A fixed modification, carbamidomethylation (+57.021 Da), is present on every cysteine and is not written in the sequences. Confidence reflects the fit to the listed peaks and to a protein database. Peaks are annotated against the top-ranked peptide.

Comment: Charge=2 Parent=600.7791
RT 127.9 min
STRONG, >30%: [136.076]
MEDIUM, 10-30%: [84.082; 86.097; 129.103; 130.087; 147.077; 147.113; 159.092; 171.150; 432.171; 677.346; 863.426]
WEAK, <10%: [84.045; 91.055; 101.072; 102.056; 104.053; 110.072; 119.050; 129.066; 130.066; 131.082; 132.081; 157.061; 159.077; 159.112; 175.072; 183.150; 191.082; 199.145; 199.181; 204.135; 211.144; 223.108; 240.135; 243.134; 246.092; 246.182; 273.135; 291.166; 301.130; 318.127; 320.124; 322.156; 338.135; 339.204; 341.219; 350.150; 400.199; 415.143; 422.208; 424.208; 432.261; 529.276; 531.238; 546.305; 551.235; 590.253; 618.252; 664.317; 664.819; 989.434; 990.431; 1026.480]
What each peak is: 147.11 y_1 | 246.18 y_2 | 432.26 y_3 | 546.31 y_4 | 677.35 y_5 | 863.43 y_6 | 1026.48 y_7 | 175.07 b_2 | 338.14 b_3 | 129.10 y_1-H2O | 130.09 y_1-NH3 | 529.28 y_4-NH3 | 157.06 b_2-H2O | 320.12 b_3-H2O | 147.08 a_2 | 246.09 internal MN | 273.14 internal NW-CO | 301.13 internal NW | 318.13 internal WM | 322.16 internal YW-CO | 350.15 internal YW | 400.20 internal NWV | 432.17 internal WMN | 531.24 internal MNWV | 618.25 internal WMNW | 84.08 immonium K-NH3 | 104.05 immonium M | 136.08 immonium Y | 159.09 immonium W
Sequence: SSYWMNWVK
Match confidence: confident
Runners-up: none
PTMs: none
Calculated mass: 1199.5434 Da
Intensity explained: 64%
Backbone bonds with an ion: 7 of 8
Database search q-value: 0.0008
Termini: one end was not made by the enzyme
Order not shown by the fragments: none

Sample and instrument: The digest was prepared with trypsin. Data were collected with HCD fragmentation on Q Exactive HF.